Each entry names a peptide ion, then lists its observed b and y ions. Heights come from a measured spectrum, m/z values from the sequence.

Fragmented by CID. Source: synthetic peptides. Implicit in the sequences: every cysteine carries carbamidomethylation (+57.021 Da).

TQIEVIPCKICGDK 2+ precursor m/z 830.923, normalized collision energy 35
[977.454, 999] = y8
[1090.538, 290] = y9
[716.370, 210] = y12 2+
[571.309, 150] = b5
[1189.607, 140] = y10
[684.393, 100] = b6
[1318.649, 100] = y11
[472.240, 60] = b4
[1431.733, 60] = y12
[343.198, 50] = b3
[479.192, 50] = y4
[1182.655, 40] = b10
[592.276, 30] = y5
[1514.734, 30] = b13
[659.828, 20] = y11 2+
[720.371, 20] = y6
[880.402, 20] = y7
[440.704, 10] = y7 2+
[489.231, 10] = y8 2+
[535.289, 10] = b9 2+
[780.400, 10] = y13 2+
[781.445, 10] = b7
[1342.686, 10] = b11

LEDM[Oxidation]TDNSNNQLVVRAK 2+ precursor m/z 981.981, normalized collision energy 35
[1242.691, 999] = y11
[803.404, 908] = y14 2+
[860.918, 726] = y15 2+
[473.319, 409] = y4
[572.388, 409] = y5
[721.271, 318] = b6
[374.251, 272] = y3
[685.472, 272] = y6
[1128.648, 227] = y10
[927.573, 182] = y8
[1041.616, 182] = y9
[1357.718, 182] = y12
[621.849, 136] = y11 2+
[813.531, 136] = y7
[1391.574, 136] = b12
[1458.766, 136] = y13
[729.887, 91] = y13 2+
[835.314, 91] = b7
[908.928, 91] = b16 2+
[925.439, 91] = y16 2+
[1490.643, 91] = b13
[1589.711, 91] = b14
[505.196, 45] = b4
[1278.490, 45] = b11

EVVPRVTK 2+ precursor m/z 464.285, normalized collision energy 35
[600.383, 999] = y5
[699.451, 370] = y6
[350.229, 320] = y6 2+
[229.118, 300] = b2
[300.695, 260] = y5 2+
[781.457, 170] = b7
[399.763, 120] = y7 2+
[147.113, 90] = y1
[328.187, 70] = b3
[798.520, 70] = y7
[248.160, 60] = y2
[391.232, 50] = b7 2+
[503.330, 50] = y4
[340.708, 30] = b6 2+
[680.409, 30] = b6
[347.229, 20] = y3
[425.239, 20] = b4
[581.341, 20] = b5

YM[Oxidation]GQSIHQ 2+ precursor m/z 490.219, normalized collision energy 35
[669.331, 999] = y6
[311.106, 230] = b2
[284.135, 180] = y2
[484.251, 110] = y4
[833.361, 100] = b7
[408.687, 90] = y7 2+
[397.219, 60] = y3
[417.184, 50] = b7 2+
[816.367, 50] = y7
[696.302, 40] = b6
[147.076, 30] = y1
[368.127, 30] = b3
[612.310, 30] = y5
[496.186, 20] = b4
[583.218, 10] = b5

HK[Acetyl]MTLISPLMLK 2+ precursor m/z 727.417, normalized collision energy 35
[1146.662, 999] = y10
[1015.622, 410] = y9
[308.172, 330] = b2
[688.406, 330] = y6
[766.428, 260] = b6
[801.490, 200] = y7
[601.374, 170] = y5
[914.574, 160] = y8
[853.460, 140] = b7
[1194.637, 140] = b10
[1063.597, 120] = b9
[1307.721, 110] = b11
[1316.768, 110] = y11
[653.344, 100] = b5
[658.888, 100] = y11 2+
[532.302, 50] = b9 2+
[391.237, 40] = y3
[439.212, 40] = b3
[540.260, 40] = b4
[597.822, 40] = b10 2+
[260.197, 30] = y2
[654.364, 30] = b11 2+
[427.234, 20] = b7 2+
[475.760, 20] = b8 2+
[504.321, 20] = y4
[950.513, 20] = b8
[383.718, 10] = b6 2+
[401.249, 10] = y7 2+

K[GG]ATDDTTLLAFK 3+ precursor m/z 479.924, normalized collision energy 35
[591.386, 999] = y5
[365.218, 959] = y3
[415.230, 899] = b3
[537.277, 699] = b9 2+
[373.669, 639] = b6 2+
[294.181, 629] = y2
[692.434, 629] = y6
[746.332, 579] = b6
[645.284, 549] = b5
[424.193, 539] = b7 2+
[346.721, 490] = y6 2+
[296.197, 380] = y5 2+
[572.796, 370] = b10 2+
[397.245, 270] = y7 2+
[646.330, 250] = b11 2+
[454.758, 220] = y8 2+
[847.379, 180] = b7
[239.655, 90] = y4 2+
[314.182, 90] = b2
[147.113, 70] = y1
[323.146, 60] = b5 2+
[512.271, 60] = y9 2+
[562.795, 60] = y10 2+
[598.314, 60] = y11 2+
[960.463, 60] = b8
[530.257, 50] = b4
[793.482, 40] = y7
[478.302, 30] = y4
[183.113, 20] = y3 2+
[265.632, 20] = b4 2+
[908.509, 10] = y8

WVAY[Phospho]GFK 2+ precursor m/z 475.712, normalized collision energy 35
[665.269, 999] = y5
[286.155, 260] = b2
[594.232, 80] = y4
[764.338, 80] = y6
[804.312, 40] = b6
[147.113, 30] = y1
[357.192, 30] = b3
[351.203, 20] = y3
[600.222, 10] = b4

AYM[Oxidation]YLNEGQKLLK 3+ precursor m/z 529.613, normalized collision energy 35
[676.866, 999] = y11 2+
[603.348, 390] = y10 2+
[501.376, 110] = y4
[758.397, 100] = y12 2+
[465.274, 70] = y8 2+
[521.816, 70] = y9 2+
[235.108, 60] = b2
[382.143, 40] = b3
[343.732, 30] = y6 2+
[664.321, 30] = b11 2+
[686.456, 30] = y6
[720.863, 30] = b12 2+
[408.253, 20] = y7 2+
[607.779, 20] = b10 2+
[658.291, 20] = b5
[815.499, 20] = y7
[929.541, 20] = y8
[251.192, 10] = y4 2+
[260.197, 10] = y2
[373.281, 10] = y3
[545.206, 10] = b4

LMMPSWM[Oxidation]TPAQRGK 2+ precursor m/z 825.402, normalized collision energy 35
[637.819, 999] = y11 2+
[703.339, 539] = y12 2+
[656.384, 290] = y6
[1274.631, 250] = y11
[757.432, 170] = y7
[904.467, 110] = y8
[768.860, 100] = y13 2+
[752.349, 60] = b13 2+
[1090.546, 60] = y9
[1177.578, 60] = y10
[245.132, 40] = b2
[545.777, 40] = y9 2+
[589.293, 40] = y10 2+
[746.336, 40] = b6
[994.419, 40] = b8
[360.235, 30] = y3
[723.838, 30] = b12 2+
[893.372, 30] = b7
[1091.472, 30] = b9
[1405.672, 30] = y12
[376.172, 20] = b3
[488.294, 20] = y4
[559.331, 20] = y5
[1162.509, 20] = b10
[1290.568, 20] = b11
[1446.669, 20] = b12
[473.225, 10] = b4

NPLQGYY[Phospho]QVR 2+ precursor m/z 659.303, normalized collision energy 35
[865.360, 999] = y6
[602.282, 460] = y9 2+
[553.755, 290] = y8 2+
[453.246, 210] = b4
[325.187, 160] = b3
[645.276, 110] = y4
[808.339, 110] = y5
[497.213, 60] = y7 2+
[212.103, 50] = b2
[993.419, 50] = y7
[1106.503, 50] = y8
[1143.487, 40] = b9
[510.267, 30] = b5
[673.330, 30] = b6
[402.246, 20] = y3
[1044.419, 20] = b8
[274.187, 10] = y2
[916.360, 10] = b7

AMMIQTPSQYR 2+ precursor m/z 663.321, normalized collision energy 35
[650.326, 999] = y5
[751.373, 999] = y6
[879.432, 944] = y7
[562.282, 418] = y9 2+
[447.209, 345] = b4
[575.268, 327] = b5
[334.125, 309] = b3
[676.316, 291] = b6
[992.516, 272] = y8
[553.273, 109] = y4
[988.459, 109] = b9
[338.182, 91] = y2
[496.762, 91] = y8 2+
[1123.556, 73] = y9
[1151.522, 54] = b10
[203.085, 36] = b2
[440.220, 36] = y7 2+
[466.241, 18] = y3

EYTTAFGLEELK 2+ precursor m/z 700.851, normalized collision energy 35
[835.456, 999] = y7
[688.388, 749] = y6
[906.493, 310] = y8
[518.282, 230] = y4
[1108.589, 210] = y10
[1007.541, 180] = y9
[566.246, 110] = b5
[631.366, 90] = y5
[554.798, 80] = y10 2+
[389.239, 70] = y3
[504.274, 50] = y9 2+
[293.113, 40] = b2
[713.314, 40] = b6
[883.420, 40] = b8
[1254.589, 40] = b11
[260.197, 30] = y2
[1012.462, 30] = b9
[1141.505, 30] = b10
[394.161, 20] = b3
[636.330, 20] = y11 2+
[770.336, 20] = b7
[495.209, 10] = b4

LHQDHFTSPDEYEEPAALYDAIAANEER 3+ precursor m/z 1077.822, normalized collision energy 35
[1272.072, 999] = b22 2+
[984.424, 799] = b17 2+
[1307.565, 779] = b11
[864.860, 689] = b14 2+
[1151.533, 649] = y10
[689.321, 599] = y6
[1215.530, 539] = b21 2+
[1343.109, 500] = b24 2+
[1122.498, 490] = b19 2+
[1264.617, 420] = y11
[1503.744, 420] = y14
[1040.966, 410] = b18 2+
[988.469, 390] = y9
[618.284, 280] = y5
[802.405, 260] = y7
[1728.714, 240] = b14
[873.442, 220] = y8
[800.339, 200] = b13 2+
[948.905, 200] = b16 2+
[1335.654, 180] = y12
[547.247, 160] = y4
[752.376, 160] = y14 2+
[1180.011, 160] = b20 2+
[966.443, 130] = b8
[1133.511, 120] = y20 2+
[1400.130, 100] = b25 2+
[1529.173, 90] = b27 2+
[913.387, 80] = b15 2+
[1599.671, 80] = b13
[1178.522, 70] = b10
[1464.652, 70] = b26 2+
[654.286, 60] = b11 2+
[879.411, 60] = b7
[1632.786, 60] = y15
[778.363, 50] = b6
[1027.471, 50] = y18 2+
[1406.691, 50] = y13
[1470.628, 50] = b12
[631.295, 40] = b5
[735.818, 40] = b12 2+
[1063.496, 40] = b9
[1177.027, 40] = y21 2+
[1369.615, 40] = y24 2+
[433.204, 30] = y3
[589.765, 30] = b10 2+
[816.897, 30] = y15 2+
[494.236, 20] = b4
[632.812, 20] = y11 2+
[703.849, 20] = y13 2+
[881.418, 20] = y16 2+
[962.950, 20] = y17 2+
[1227.551, 20] = y22 2+
[1761.829, 20] = y16
[304.162, 10] = y2
[668.331, 10] = y12 2+
[1301.085, 10] = y23 2+

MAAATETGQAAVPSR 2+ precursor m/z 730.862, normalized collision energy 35
[359.204, 999] = y3
[1102.520, 949] = b12
[458.272, 350] = y4
[1003.451, 250] = b11
[886.474, 100] = y9
[529.309, 90] = y5
[785.426, 90] = y8
[600.346, 70] = y6
[932.414, 70] = b10
[1015.517, 60] = y10
[1116.564, 60] = y11
[676.297, 40] = b7
[861.377, 40] = b9
[575.249, 30] = b6
[274.122, 10] = b3
[345.159, 10] = b4
[629.823, 10] = y13 2+
[1187.601, 10] = y12